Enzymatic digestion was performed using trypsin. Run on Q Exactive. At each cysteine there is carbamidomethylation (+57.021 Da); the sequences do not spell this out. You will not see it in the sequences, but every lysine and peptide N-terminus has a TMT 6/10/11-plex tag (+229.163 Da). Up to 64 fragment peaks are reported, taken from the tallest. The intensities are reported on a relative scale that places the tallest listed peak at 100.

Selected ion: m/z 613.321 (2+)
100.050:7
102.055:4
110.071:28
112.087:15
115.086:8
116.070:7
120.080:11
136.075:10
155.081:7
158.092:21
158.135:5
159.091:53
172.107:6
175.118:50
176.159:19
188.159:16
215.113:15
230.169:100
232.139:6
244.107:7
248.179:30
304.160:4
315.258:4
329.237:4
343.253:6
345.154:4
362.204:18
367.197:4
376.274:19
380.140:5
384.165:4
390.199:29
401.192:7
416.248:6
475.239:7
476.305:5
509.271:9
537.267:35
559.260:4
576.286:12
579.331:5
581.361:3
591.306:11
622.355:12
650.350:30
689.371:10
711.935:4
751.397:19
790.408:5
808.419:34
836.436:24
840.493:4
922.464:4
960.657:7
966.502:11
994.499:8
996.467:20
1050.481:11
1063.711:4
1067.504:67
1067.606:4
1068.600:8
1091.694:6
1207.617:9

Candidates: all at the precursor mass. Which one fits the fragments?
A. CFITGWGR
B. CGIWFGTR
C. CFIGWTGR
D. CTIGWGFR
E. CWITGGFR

A = CFITGWGR.

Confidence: near certain, 99%
Fragment assignments:
imm(R-NH3): 112.087
imm(F): 120.080
y1-NH3: 158.092
imm(W): 159.091
y1: 175.118
y2-NH3: 215.113
whole tag: 230.169
y2: 232.139
internal-GW: 244.107
internal-TGW: 345.154
a1: 362.204
b1: 390.199
y3-NH3: 401.192
y4: 475.239
a2: 509.271
b2: 537.267
y5-NH3: 559.260
y5: 576.286
a3: 622.355
b3: 650.350
y6: 689.371
b4: 751.397
b5-H2O: 790.408
b5: 808.419
y7: 836.436
a6: 966.502
b6: 994.499